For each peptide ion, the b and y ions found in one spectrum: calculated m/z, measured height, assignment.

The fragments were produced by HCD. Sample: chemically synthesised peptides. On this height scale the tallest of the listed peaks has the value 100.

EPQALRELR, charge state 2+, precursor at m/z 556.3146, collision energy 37
175.119 28 y1
227.103 2 b2
287.177 1 y4^2
288.203 49 y2
343.719 1 y5^2
355.161 1 b3
379.238 3 y6^2
417.246 8 y3
443.267 3 y7^2
491.793 100 y8^2
539.282 4 b5
573.347 1 y4
686.431 1 y5
695.383 11 b6
757.468 2 y6
824.426 12 b7
885.526 1 y7
937.510 4 b8

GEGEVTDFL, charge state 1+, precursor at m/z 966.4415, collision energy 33
187.071 100 b2
244.093 61 b3
279.170 48 y2
373.135 64 b4
472.204 18 b5
573.251 11 b6
688.278 9 b7

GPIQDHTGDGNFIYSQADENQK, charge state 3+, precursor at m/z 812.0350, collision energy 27
147.113 5 y1
155.081 7 b2
268.166 4 b3
275.171 3 y2
389.214 15 y3
396.224 3 b4
416.693 2 y7^2
460.209 4 y8^2
461.207 1 b9^2
511.251 2 b5
518.257 14 y4
541.741 11 y9^2
546.739 29 b11^2
620.273 66 b12^2
633.284 26 y5
648.310 4 b6
676.815 11 b13^2
704.321 47 y6
749.358 5 b7
758.347 5 b14^2
801.863 2 b15^2
806.379 8 b8
832.380 21 y7
901.411 6 b17^2
919.412 72 y8
921.406 9 b9
978.428 4 b10
1082.475 100 y9
1092.470 28 b11
1195.559 14 y10
1239.539 35 b12
1342.627 3 y11
1352.623 19 b13
1515.686 4 b14

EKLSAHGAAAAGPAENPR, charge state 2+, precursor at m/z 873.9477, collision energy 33
175.119 2 y1
258.145 6 b2
272.172 16 y2
371.229 11 b3
386.215 11 y3
458.261 3 b4
515.257 3 y4
529.298 8 b5
586.294 2 y5
609.802 32 y13^2
666.357 26 b6
683.347 10 y6
688.837 17 y15^2
723.378 7 b7
740.369 30 y7
745.379 39 y16^2
794.416 10 b8
809.426 14 y17^2
811.406 22 y8
865.453 81 b9
882.443 27 y9
936.490 9 b10
953.480 38 y10
1007.527 9 b11
1024.517 26 y11
1064.548 9 b12
1081.538 100 y12
1218.597 49 y13
1289.635 13 y14
1376.667 13 y15
1475.724 2 b16

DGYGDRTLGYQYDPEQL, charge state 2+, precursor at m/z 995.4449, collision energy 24
260.160 28 y2
389.203 2 y3
486.256 100 y4
601.283 25 y5
613.775 2 b11^2
664.269 3 b6
752.821 7 b13^2
764.346 10 y6
765.316 6 b7
827.889 2 y14^2
865.868 8 b15^2
878.400 23 b8
892.405 13 y7
929.898 18 b16^2
935.422 10 b9
1055.468 3 y8
1098.485 29 b10
1112.490 7 y9
1226.544 15 b11
1389.607 19 b12
1504.634 28 b13